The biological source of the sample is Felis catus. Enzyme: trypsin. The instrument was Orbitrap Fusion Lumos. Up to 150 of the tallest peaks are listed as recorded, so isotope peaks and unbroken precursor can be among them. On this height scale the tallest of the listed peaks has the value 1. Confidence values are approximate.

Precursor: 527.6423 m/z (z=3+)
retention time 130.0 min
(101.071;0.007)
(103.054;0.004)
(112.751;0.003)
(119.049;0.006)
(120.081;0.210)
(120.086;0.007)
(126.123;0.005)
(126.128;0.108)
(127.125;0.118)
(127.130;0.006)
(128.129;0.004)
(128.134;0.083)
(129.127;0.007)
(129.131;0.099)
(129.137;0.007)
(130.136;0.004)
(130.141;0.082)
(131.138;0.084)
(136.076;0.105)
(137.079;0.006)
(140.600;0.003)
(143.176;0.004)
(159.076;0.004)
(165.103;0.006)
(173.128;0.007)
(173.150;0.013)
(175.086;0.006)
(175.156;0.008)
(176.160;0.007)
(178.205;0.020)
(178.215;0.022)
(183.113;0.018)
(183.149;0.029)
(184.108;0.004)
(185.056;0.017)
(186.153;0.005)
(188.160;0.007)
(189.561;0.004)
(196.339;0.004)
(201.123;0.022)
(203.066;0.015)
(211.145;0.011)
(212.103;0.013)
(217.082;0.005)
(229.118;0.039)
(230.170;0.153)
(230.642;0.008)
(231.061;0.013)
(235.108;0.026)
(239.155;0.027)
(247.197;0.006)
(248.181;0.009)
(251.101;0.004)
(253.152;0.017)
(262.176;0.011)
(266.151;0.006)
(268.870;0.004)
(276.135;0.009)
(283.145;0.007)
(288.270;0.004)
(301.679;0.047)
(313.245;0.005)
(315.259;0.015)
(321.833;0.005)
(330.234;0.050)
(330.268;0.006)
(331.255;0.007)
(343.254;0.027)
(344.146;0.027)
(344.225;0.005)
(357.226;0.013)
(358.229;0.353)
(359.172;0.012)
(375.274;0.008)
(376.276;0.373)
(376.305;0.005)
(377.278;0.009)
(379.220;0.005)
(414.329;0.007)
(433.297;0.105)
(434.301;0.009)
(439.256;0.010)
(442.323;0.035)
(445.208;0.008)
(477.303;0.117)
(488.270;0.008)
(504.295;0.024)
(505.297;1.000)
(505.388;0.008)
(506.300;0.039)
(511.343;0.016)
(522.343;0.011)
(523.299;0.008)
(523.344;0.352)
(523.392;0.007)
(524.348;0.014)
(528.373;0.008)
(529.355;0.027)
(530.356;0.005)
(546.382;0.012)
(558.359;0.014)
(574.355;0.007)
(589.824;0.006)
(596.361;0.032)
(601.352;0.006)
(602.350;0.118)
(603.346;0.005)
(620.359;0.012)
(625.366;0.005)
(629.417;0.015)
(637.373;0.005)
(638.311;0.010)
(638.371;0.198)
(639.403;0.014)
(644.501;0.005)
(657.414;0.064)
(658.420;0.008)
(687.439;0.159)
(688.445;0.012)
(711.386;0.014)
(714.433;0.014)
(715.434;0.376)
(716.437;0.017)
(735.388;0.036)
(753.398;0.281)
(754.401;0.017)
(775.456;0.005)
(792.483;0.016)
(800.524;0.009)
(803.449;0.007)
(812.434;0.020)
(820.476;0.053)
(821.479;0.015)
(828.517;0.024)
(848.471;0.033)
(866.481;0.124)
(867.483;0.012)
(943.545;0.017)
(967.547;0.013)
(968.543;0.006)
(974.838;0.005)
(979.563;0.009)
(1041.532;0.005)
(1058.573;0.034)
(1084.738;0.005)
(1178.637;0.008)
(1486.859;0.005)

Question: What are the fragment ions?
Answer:
376.28  y1
523.34  y2
262.18  y2++
638.37  y3
753.40  y4
866.48  y5
979.56  y6
358.23  b1
505.30  b2
602.35  b3
715.43  b4
828.52  b5
943.55  b6
1058.57  b7
620.36  y3-H2O
735.39  y4-H2O
848.47  y5-H2O
603.35  y8-H2O++
488.27  b2-NH3
330.23  a1
477.30  a2
574.36  a3
687.44  a4
800.52  a5
183.15  int PI-CO
201.12  int LD-CO
203.07  int DD-CO
211.15  int PI
229.12  int LD
231.06  int DD
344.15  int LDD
439.26  int PILD
101.07  Q immonium
120.08  F immonium
230.17  whole tag
126.12  reporter
126.13  reporter
127.13  reporter
127.13  reporter
128.13  reporter
128.13  reporter
129.13  reporter
129.13  reporter
129.14  reporter
130.14  reporter
130.14  reporter
131.14  reporter
377.28  y1 iso1
506.30  b2 iso1
524.35  y2 iso1
688.45  a4 iso1
716.44  b4 iso1
754.40  y4 iso1
867.48  y5 iso1

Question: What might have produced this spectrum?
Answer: [TMT6plex]-QFPILDDFK[TMT6plex]
Probability correct: 99%